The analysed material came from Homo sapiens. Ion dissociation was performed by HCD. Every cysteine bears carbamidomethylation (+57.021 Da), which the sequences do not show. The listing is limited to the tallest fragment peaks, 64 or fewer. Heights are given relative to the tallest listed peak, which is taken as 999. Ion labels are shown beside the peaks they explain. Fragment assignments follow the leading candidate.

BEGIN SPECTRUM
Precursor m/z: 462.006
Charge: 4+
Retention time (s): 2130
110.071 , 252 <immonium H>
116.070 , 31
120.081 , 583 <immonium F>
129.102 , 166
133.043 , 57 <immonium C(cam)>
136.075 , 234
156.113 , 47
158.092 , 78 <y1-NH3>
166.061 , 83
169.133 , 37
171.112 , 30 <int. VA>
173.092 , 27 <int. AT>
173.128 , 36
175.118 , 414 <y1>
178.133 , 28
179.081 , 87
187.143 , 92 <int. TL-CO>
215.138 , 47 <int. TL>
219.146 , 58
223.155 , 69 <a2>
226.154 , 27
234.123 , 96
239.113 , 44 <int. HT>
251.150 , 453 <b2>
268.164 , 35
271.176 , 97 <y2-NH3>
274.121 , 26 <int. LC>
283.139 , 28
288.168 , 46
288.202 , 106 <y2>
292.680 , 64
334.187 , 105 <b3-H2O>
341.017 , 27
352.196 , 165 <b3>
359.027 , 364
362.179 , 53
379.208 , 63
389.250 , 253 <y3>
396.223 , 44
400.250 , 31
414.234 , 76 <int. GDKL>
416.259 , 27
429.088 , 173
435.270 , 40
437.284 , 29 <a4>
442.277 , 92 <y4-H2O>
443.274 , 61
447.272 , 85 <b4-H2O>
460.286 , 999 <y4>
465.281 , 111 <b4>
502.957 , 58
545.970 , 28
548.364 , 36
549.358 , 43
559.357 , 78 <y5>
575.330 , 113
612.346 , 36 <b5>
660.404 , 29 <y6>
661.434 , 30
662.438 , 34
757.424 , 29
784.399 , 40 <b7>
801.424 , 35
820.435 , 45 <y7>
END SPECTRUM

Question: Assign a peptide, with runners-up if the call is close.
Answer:
1) LHTLFGDKLCTVATLR, 0.99

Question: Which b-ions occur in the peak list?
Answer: b2, b3, b4, b5 and b7.

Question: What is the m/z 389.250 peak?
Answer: m/z 389.250 is identified as y3, representing the last 3 residues (TLR), charge 1+.